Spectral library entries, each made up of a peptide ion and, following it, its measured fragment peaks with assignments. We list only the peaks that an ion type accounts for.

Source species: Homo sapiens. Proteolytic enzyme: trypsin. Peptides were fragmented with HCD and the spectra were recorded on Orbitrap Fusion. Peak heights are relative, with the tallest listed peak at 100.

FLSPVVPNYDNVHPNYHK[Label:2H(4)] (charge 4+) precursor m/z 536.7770
> 120.081 92 "Imm-F"
> 136.076 64 "Imm-Y"
> 233.165 51 "a2"
> 261.159 26 "b2"
> 284.161 74 "internal SPV"
> 296.196 24 "internal PVV"
> 348.191 50 "b3"
> 375.167 28 "internal PNY"
> 445.247 25 "b4"
> 516.318 29 "a5"
> 526.304 21 "b5-H2O"
> 544.315 93 "b5"
> 604.239 16 "internal PNYDN"
> 662.361 100 "y5"
> 666.349 46 "y17^3+"
> 694.328 18 "y11-NH3^2+"
> 702.833 23 "y11^2+"
> 751.366 58 "y12^2+"
> 799.413 25 "y6"
Posterior probability: 99%

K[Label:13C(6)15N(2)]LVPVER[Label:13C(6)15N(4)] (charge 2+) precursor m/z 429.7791
> 169.133 6 "internal VP-CO"
> 185.127 22 "y1"
> 197.128 3 "internal VP"
> 250.199 5 "b2"
> 321.274 4 "a3"
> 326.172 5 "internal PVE"
> 331.255 10 "b3-H2O"
> 349.269 9 "b3"
> 413.243 4 "y3"
> 510.291 100 "y4"
> 592.333 3 "y5-NH3"
> 609.360 54 "y5"
> 722.446 41 "y6"
Posterior probability: 99%

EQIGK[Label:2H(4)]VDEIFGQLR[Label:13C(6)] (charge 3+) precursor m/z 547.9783
> 120.081 35 "Imm-F"
> 181.138 8 "y1"
> 240.097 16 "b2-H2O"
> 277.194 6 "y2-NH3"
> 422.279 10 "y3"
> 479.302 62 "y4"
> 533.289 11 "y9-NH3^2+"
> 626.372 100 "y5"
> 636.362 5 "y11^2+"
> 692.906 6 "y12^2+"
> 739.447 13 "y6"
> 756.411 9 "b7-H2O"
> 868.487 13 "y7"
> 885.468 16 "b8-H2O"
> 1082.592 14 "y9"
Posterior probability: 99%

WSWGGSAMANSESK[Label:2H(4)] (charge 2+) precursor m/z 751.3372
> 159.092 100 "Imm-W"
> 246.122 16 "a2"
> 274.120 9 "b2"
> 442.190 15 "b3-H2O"
> 454.240 13 "y4"
> 568.287 19 "y5"
> 606.276 12 "y12-NH3^2+"
> 639.325 26 "y6"
> 770.361 19 "y7"
> 841.401 13 "y8"
> 928.424 16 "y9"
> 985.463 29 "y10"
> 1042.478 78 "y11"
> 1228.540 15 "y12"
> 1315.575 19 "y13"
Posterior probability: 99%